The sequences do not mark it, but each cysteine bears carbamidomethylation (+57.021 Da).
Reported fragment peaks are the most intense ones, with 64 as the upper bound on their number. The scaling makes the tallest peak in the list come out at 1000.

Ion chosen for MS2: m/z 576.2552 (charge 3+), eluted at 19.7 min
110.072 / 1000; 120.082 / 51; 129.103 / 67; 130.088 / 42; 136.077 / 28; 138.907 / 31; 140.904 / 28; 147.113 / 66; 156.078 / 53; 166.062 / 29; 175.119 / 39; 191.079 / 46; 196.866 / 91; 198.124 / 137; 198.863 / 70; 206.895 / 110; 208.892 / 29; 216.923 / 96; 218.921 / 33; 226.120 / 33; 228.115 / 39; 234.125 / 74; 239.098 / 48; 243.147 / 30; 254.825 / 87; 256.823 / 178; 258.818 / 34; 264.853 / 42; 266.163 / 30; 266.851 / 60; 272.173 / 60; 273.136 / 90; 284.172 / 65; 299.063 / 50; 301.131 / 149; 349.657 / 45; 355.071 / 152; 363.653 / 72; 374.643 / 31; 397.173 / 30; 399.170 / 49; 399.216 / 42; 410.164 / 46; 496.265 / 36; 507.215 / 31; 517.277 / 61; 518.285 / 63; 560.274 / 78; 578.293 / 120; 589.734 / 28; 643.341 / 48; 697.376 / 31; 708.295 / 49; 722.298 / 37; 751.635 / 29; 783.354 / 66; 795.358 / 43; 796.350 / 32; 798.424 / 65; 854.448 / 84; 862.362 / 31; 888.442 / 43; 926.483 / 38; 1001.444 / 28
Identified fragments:
y1	147.113
y2	284.172
y6	783.354
y13^2	795.358
b2	301.131
b6^2	363.653
b7^2	399.170
b10^2	589.734
b12^2	722.298
y1-H2O	129.103
y1-NH3	130.088
y2-H2O	266.163
b6-H2O	708.295
a2	273.136
immonium H	110.072
immonium F	120.082
immonium Y	136.077
Rank 1: HYNSSHAFPDQHHK and a sodium ion in place of a proton (+21.982 Da), position not fixed by the fragments
Posterior probability: 0.90
Alternative assignments: nothing close
Source protein: Thioesterase domain-containing protein (CAALFM_C205170WA, Q59ZH1)
Residues: 64-77
Organism: Candida albicans
Precursor neutral mass: 1725.744 Da

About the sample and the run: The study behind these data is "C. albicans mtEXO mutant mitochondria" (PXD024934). Sample organism: Candida albicans. Conditions of this sample: material: isolated mitochondria; extract: FASP trypsin digest. Digest: trypsin. Mass spectrometer: LTQ Orbitrap Elite. Fragmentation method: HCD.